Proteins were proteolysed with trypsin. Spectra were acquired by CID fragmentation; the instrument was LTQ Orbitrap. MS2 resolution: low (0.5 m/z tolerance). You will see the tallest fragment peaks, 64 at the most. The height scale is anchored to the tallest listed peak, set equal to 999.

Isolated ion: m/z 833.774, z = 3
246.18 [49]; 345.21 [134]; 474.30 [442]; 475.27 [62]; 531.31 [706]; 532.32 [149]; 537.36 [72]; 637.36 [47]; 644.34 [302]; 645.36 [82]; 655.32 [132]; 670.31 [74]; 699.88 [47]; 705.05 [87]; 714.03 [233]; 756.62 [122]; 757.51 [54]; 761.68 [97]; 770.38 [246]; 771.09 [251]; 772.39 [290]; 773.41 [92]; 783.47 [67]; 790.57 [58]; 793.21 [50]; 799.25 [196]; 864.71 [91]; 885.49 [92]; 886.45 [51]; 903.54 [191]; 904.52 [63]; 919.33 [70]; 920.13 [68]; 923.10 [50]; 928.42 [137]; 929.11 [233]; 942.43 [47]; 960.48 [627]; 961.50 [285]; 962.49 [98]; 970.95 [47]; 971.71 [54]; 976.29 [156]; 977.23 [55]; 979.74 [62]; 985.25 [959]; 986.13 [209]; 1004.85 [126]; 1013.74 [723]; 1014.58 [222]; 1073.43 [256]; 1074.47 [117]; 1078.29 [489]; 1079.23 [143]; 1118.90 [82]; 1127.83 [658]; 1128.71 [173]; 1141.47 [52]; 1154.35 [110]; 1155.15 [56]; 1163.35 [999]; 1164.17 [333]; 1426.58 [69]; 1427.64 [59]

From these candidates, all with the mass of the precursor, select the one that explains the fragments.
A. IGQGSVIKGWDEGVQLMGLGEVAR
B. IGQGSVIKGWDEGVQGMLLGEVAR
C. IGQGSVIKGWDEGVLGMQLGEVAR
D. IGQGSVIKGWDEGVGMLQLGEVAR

The peptide is IGQGSVIKGWDEGVLGMQLGEVAR (C).

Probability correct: 99%
Fragment ions: b23^2 1163.35 | b19^2 985.25 | b20^2 1013.74 | y5 531.31 | b22^2 1127.83 | y9 960.48 | b21^2 1078.29 | y4 474.30 | y6 644.34 | y7 772.39 | y9 iso1 961.50 | y10 1073.43 | b15^2 770.38 | b14^2 714.03 | b16^2 799.25 | y8 903.54 | y5 iso1 532.32 | b18^2 928.42 | y3 345.21 | b7 655.32 | y10 iso1 1074.47 | b23-H2O^2 1154.35 | b15-H2O^2 761.68 | y7 iso1 773.41 | y8-H2O 885.49 | b17^2 864.71 | b14-H2O^2 705.05 | y6 iso1 645.36 | y10^2 537.36 | b14 1426.58 | b8 783.47 | y8 iso1 904.52 | y4 iso1 475.27 | y18^2 979.74 | b14 iso1 1427.64 | b11 1141.47 | y17^2 923.10 | y2 246.18 | b7-H2O 637.36 | y9-H2O 942.43